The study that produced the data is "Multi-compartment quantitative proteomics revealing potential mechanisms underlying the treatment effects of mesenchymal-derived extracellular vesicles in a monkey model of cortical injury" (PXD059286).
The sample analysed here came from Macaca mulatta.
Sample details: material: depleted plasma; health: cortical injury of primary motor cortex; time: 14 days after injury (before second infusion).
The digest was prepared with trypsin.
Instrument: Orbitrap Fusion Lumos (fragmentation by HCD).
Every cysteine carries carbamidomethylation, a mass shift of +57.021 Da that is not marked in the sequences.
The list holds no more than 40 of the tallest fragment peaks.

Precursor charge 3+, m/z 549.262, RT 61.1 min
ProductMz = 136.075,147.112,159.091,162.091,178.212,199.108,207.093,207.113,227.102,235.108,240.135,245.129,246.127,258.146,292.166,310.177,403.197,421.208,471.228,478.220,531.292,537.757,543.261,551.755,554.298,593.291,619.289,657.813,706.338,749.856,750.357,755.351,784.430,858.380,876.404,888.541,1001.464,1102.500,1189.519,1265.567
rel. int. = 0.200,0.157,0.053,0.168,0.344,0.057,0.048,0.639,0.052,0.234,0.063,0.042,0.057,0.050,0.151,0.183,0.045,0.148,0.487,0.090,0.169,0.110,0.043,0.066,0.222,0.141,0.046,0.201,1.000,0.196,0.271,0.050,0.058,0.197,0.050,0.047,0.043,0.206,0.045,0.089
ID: FSPENTRMEPFYK (99%)
Modifications: none
Formula: C75H108N18O22S
Bond coverage: 7 of 12
Neutral mass: 1644.764 Da
Residues the ladder does not order: N5-E9, P10-F11
Peak annotations: 147.112 y1, 310.177 y2, 554.298 y4, 593.291 y9^2, 657.813 y10^2, 706.338 y11^2, 471.228 y11^3, 749.856 y12^2, 235.108 b2, 292.166 y2-H2O, 207.113 a2, 543.261 precursor-H2O^3, 199.108 int PE-CO, 227.102 int PE, 245.129 int PF, 136.075 imm. Y, 750.357 y12^2 isotope